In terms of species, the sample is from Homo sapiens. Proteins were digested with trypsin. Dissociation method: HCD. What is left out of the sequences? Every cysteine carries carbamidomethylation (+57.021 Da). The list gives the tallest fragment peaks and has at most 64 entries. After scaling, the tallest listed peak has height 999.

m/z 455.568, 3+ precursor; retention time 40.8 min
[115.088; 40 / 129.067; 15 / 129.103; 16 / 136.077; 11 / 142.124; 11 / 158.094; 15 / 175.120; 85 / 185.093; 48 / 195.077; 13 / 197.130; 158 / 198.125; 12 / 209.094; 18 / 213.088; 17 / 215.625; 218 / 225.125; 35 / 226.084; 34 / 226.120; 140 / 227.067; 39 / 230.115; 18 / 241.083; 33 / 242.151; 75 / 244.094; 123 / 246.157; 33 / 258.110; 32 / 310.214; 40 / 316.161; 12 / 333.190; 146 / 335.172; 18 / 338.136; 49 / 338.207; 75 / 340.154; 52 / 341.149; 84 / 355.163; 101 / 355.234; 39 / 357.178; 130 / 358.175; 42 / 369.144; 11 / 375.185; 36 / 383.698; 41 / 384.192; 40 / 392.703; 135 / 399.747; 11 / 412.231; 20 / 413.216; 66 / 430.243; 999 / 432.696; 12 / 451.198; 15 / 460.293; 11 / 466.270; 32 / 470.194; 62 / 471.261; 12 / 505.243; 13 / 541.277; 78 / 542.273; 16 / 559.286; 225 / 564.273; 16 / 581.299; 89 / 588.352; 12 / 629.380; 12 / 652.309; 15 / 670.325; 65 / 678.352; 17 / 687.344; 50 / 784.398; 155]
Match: (pyro)-QLLQDPQEPSAR (very high, 99%)
Modifications: cyclisation to pyroglutamate on the N-terminus
Molecular formula: C58H93N17O21
Explained intensity: 87%
Bond coverage: 10 of 11
Source protein: rRNA methyltransferase 1, mitochondrial (MRM1, Q6IN84)
Location: 318-329
Species: Homo sapiens
Measured neutral mass: 1363.682 Da
Explained peaks: 175.120 [y1]; 246.157 [y2]; 333.190 [y3]; 430.243 [y4]; 215.625 [y4²⁺]; 559.286 [y5]; 687.344 [y6]; 784.398 [y7]; 392.703 [y7²⁺]; 225.125 [b2]; 338.207 [b3]; 466.270 [b4]; 581.299 [b5]; 678.352 [b6]; 158.094 [y1-NH3]; 316.161 [y3-NH3]; 412.231 [y4-H2O]; 413.216 [y4-NH3]; 541.277 [y5-H2O]; 670.325 [y6-NH3]; 335.172 [y6-H2O²⁺]; 383.698 [y7-H2O²⁺]; 384.192 [y7-NH3²⁺]; 505.243 [y9-H2O²⁺]; 564.273 [b5-NH3]; 197.130 [a2]; 310.214 [a3]; 185.093 [internal PS]; 198.125 [internal PQ-CO]; 213.088 [internal DP]; 226.120 [internal PQ]; 230.115 [internal QE-CO]; 242.151 [internal LQ]; 244.094 [internal QD]; 258.110 [internal QE]; 341.149 [internal QDP]; 355.163 [internal PQE]; 355.234 [internal LLQ]; 357.178 [internal LQD]; 470.194 [internal DPQE]